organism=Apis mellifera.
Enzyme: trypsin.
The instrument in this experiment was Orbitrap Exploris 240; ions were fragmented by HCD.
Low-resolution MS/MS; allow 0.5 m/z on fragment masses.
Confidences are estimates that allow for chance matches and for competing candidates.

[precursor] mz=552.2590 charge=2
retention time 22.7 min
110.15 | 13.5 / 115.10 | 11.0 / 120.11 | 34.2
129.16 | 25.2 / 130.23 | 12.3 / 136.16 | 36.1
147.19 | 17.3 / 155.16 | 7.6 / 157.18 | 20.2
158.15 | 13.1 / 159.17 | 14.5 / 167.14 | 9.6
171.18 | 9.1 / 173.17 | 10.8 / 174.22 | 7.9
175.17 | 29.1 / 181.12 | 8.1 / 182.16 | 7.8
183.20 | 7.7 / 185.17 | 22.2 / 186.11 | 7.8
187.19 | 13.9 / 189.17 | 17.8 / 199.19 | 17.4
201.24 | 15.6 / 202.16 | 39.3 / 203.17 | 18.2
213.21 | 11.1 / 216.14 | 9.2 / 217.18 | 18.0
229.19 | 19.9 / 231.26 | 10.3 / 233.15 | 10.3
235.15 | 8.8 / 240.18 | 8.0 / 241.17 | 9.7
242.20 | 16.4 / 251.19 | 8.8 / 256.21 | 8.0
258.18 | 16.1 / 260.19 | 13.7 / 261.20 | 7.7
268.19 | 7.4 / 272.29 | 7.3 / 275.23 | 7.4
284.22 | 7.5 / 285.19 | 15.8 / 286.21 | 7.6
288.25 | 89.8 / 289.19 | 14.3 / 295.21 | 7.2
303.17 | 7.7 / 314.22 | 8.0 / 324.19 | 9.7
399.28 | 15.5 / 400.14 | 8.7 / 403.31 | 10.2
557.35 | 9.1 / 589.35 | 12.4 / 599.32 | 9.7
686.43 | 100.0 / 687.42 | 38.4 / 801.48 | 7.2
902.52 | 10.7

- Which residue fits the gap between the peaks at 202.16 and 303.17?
  The observed gap, 101.01, agrees with the residue mass of threonine (T), 101.05.

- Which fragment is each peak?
  y1-H2O at 157.18 | imm(W) at 159.17 | y1 at 175.17 | b2-NH3 at 185.17 | b2 at 202.16 | a3 at 275.23 | b3-H2O at 285.19 | y2 at 288.25 | y4++ at 295.21 | b3 at 303.17 | y3 at 403.31 | y4 at 589.35 | y5 at 686.43 | y5 isotope at 687.42 | y6 at 801.48 | y7 at 902.52

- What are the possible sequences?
  - SNTDPWDIR | 0.99

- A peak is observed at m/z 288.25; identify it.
  m/z 288.25 is identified as y2, representing the last 2 residues (IR), charge 1+.